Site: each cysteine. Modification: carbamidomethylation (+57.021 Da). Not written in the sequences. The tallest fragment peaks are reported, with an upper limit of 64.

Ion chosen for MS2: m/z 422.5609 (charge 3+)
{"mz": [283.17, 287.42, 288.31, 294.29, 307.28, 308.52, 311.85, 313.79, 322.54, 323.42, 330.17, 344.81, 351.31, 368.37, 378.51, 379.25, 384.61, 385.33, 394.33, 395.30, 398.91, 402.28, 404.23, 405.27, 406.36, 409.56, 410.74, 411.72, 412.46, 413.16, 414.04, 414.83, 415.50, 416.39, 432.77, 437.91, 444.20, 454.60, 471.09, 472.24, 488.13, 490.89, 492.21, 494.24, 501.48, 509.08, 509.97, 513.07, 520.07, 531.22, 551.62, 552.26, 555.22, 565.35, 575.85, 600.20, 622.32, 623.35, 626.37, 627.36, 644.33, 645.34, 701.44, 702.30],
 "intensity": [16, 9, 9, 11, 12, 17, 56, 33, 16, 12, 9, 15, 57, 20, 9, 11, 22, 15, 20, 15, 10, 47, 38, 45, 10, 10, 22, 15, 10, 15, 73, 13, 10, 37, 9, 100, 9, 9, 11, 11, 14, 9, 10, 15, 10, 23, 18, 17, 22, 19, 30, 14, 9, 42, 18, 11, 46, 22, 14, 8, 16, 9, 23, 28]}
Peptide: ACLVSLGYNIR
Assignment confidence: firm, 99%
Elemental formula: C55H92N16O16S | Explained intensity: 30% | Bonds covered: 5 of 10 | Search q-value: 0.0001 | Protein's organism: Magallana gigas | Measured neutral mass: 1264.661 Da
Peak annotations:
402.28	y3+ +NIR
565.35	y4+ +Y
622.32	y5+ +G
311.85	y5++
368.37	y6++ +L
444.20	b4+
531.22	b5+ +S
644.33	b6+ +L
701.44	b7+ +G
351.31	b7++
432.77	b8++ +Y
313.79	b6-H2O++
623.35	y5+ isotope

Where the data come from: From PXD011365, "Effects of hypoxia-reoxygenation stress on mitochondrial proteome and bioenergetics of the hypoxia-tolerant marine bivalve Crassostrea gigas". Organism of origin: Magallana gigas. Sample details: material: gill mitochondria; extract: phosphoprotein-enriched mitochondrial proteins. Digested with trypsin. Fragment m/z values are accurate only to about 0.5.